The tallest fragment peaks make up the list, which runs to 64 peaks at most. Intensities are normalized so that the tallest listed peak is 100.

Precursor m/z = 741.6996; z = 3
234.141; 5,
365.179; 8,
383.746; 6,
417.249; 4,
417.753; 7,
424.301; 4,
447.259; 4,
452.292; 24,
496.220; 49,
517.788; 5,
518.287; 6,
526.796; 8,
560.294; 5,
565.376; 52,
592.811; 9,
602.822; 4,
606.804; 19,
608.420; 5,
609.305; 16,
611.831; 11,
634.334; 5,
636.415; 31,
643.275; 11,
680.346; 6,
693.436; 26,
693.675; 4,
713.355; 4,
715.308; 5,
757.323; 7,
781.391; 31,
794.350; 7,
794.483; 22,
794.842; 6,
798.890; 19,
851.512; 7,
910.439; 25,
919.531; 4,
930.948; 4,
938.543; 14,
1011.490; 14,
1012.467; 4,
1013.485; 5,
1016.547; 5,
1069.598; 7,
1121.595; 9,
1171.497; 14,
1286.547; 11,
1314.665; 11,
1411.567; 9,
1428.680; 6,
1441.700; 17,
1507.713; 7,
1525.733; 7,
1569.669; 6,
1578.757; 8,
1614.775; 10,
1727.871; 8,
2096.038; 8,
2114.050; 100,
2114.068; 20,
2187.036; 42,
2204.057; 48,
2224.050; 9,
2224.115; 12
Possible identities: {"RVPVIAGTGSNC[Carbamidomethyl]TETAIMMSK": "99%"}
Mods: carbamidomethylation on C12
Monoisotopic mass: 2222.0857 Da
Precursor error: -3.9 ppm
Intensity explained: 56%
Bond coverage: 16 of 20
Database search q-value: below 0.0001
Peak annotations: [(234.141, "y2"), (365.179, "y3"), (417.249, "b9-18^2"), (417.753, "b9-17^2"), (424.301, "a4"), (452.292, "b4"), (496.220, "y4"), (517.788, "b11-18^2"), (518.287, "b11-17^2"), (526.796, "b11^2"), (565.376, "b5"), (606.804, "b12^2"), (608.420, "a6"), (609.305, "y5"), (636.415, "b6"), (643.275, "y11^2"), (680.346, "y6"), (693.436, "b7"), (713.355, "b14-17^2"), (715.308, "y13^2"), (757.323, "y14-17^2"), (781.391, "y7"), (794.350, "y15^2"), (794.483, "b8"), (798.890, "b16-18^2"), (851.512, "b9"), (910.439, "y8"), (938.543, "b10"), (1011.490, "y9"), (1171.497, "y10"), (1411.567, "y13-18"), (1525.733, "b15-18"), (1569.669, "y15-18"), (1614.775, "b16"), (1727.871, "b17")]

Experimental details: Peptides were produced with trypsin as the protease.